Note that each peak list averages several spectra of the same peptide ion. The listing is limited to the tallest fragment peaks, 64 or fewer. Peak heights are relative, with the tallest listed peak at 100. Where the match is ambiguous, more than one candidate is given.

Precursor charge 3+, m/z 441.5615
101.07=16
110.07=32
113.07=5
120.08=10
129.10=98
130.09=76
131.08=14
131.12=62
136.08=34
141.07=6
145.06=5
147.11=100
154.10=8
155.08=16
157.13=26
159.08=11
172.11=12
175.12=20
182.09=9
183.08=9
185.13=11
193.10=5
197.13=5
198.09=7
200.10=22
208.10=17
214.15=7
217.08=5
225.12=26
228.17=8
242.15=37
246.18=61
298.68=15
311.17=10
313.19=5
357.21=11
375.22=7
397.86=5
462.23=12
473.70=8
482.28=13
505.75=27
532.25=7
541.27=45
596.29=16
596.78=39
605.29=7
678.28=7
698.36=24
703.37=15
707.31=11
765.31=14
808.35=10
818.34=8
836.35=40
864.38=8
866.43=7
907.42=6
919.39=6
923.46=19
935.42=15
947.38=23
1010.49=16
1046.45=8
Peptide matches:
1. IQASGYGRDEVK (confident)
Species: Escherichia coli | Order not fixed by the main ion series: G7-D9
Peak assignments: y1 +K (147.11), y2 +V (246.18), y3 +E (375.22), y6 +GRD (703.37), y7 +Y (866.43), y8 +G (923.46), y8++ (462.23), y9 +S (1010.49), y9++ (505.75), y10++ +A (541.27), y11++ +Q (605.29), b2 +IQ (242.15), b3 +A (313.19), y1-H2O (129.10), y1-NH3 (130.09), y2-H2O (228.17), y3-H2O (357.21), y11-H2O++ (596.29), y11-NH3++ (596.78), b2-NH3 (225.12), a2 (214.15), int(AS-CO) (131.08), int(AS-H2O) (141.07), int(SG) (145.06), int(AS) (159.08), int(QA-CO) (172.11), int(QA) (200.10), immonium Q (101.07), immonium Y (136.08)

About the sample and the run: Sample origin: Escherichia coli. Fragmentation technique: HCD.